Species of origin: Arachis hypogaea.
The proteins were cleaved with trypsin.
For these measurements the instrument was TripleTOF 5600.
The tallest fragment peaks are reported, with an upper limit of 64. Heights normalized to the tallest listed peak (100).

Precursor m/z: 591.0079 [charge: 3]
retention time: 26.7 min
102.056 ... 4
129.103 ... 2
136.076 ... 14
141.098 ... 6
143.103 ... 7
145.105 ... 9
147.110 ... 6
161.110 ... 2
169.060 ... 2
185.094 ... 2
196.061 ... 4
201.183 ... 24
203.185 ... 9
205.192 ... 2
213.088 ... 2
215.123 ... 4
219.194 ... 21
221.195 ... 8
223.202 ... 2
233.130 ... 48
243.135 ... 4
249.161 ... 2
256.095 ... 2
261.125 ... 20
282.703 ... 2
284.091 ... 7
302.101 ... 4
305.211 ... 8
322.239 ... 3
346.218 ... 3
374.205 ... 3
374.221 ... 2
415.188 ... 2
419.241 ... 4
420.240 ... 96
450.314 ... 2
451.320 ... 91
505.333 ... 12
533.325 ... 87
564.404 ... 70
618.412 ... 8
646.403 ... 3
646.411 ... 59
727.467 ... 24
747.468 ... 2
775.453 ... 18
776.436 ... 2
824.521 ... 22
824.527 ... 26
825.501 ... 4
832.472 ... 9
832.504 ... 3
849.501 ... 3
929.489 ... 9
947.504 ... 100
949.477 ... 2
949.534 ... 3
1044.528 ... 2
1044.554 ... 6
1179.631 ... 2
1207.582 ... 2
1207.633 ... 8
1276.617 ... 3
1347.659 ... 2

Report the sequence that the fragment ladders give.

The 3+ precursor at m/z 591.0079 corresponds to a neutral mass of 1770.002 Da.

y series | from C-terminus | start H2O + H+ (19.018):
y1 451.320: +432.302 = K(+304.21)
y2 564.404: +113.084 = L/I
y3 727.467: +163.063 = Y
y4 824.521: +97.054 = P
Step from the final y ion to the whole peptide (MH+): 946.49 = residues left unassigned

b ions read from the N-terminal end; the starting point is a proton (1.007):
b1 420.240: +419.233 = D with the terminal +304.21
b2 533.325: +113.085 = L/I
b3 646.411: +113.086 = L/I
b4 775.453: +129.042 = E
b5 832.472: +57.019 = G
b6 947.504: +115.032 = D
b7 1044.554: +97.050 = P
Subtract the last b ion from the whole peptide (MH+, less water): 708.44 = residues left unassigned

Sequence matched: (+304.21)-DLLEGDPYLK(+304.21) (theoretical mass 1770.002 Da). The steps do not tell L from I, so the letters chosen there are not shown by the ladders.

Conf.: almost certain
Matched peaks:
b6: 947.504
b1: 420.240
y1: 451.320
b2: 533.325
y2: 564.404
b3: 646.411
int PY-CO: 233.130
y3: 727.467
y4: 824.521
int PY: 261.125
b4: 775.453
immonium Y: 136.076
a2: 505.333
b6-H2O: 929.489
b5: 832.472
a3: 618.412
int EGD-H2O: 284.091
b7: 1044.554
int EGD: 302.101
immonium E: 102.056
int LE: 243.135
int DP: 213.088
int DP-CO: 185.094
y2^2+: 282.703